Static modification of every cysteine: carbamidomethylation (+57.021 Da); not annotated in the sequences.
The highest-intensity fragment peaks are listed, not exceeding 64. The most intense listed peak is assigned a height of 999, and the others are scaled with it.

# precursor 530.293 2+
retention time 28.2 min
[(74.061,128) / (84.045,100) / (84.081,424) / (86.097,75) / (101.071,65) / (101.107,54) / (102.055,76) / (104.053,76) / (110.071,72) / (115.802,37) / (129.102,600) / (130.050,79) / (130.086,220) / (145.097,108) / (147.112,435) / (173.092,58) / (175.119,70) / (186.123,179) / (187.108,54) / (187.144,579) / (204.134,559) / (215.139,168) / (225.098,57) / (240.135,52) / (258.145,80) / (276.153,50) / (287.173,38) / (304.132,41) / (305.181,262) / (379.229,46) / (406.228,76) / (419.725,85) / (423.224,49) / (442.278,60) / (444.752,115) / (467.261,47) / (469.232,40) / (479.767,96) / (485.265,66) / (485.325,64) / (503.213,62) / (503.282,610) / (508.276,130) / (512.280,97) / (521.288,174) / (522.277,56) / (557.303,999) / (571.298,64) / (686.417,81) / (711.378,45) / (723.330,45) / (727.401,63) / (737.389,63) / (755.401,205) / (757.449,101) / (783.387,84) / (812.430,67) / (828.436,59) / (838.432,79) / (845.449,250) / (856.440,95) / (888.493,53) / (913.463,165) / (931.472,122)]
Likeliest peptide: TLARDPTTGK (near certain)
Calculated monoisotopic mass: 1058.5720 Da
Intensity explained: 74%
Bonds covered: 8 of 9
Order taken from the database: A3-R4
Labelled peaks:
m/z 557.30: b5
m/z 503.28: y5
m/z 129.10: y1-H2O
m/z 187.14: a2
m/z 204.13: y2
m/z 147.11: y1
m/z 84.08: imm K-NH3
m/z 305.18: y3
m/z 845.45: y8
m/z 130.09: y1-NH3
m/z 755.40: b7
m/z 186.12: y2-H2O
m/z 521.29: prec-H2O(2+)
m/z 215.14: b2
m/z 913.46: b9
m/z 74.06: a1
m/z 479.77: y9(2+)
m/z 856.44: b8
m/z 419.73: b8-H2O(2+)
m/z 838.43: b8-H2O
m/z 406.23: y4
m/z 86.10: imm L/I
m/z 485.27: y5-H2O
m/z 737.39: b7-H2O
m/z 442.28: b4
m/z 101.11: imm K
m/z 187.11: y2-NH3
m/z 423.22: y8(2+)
m/z 287.17: y3-H2O

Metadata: The study's record names Homo sapiens and Mus musculus. The digesting enzyme was trypsin. The mass spectrometer used for acquisition was Q Exactive.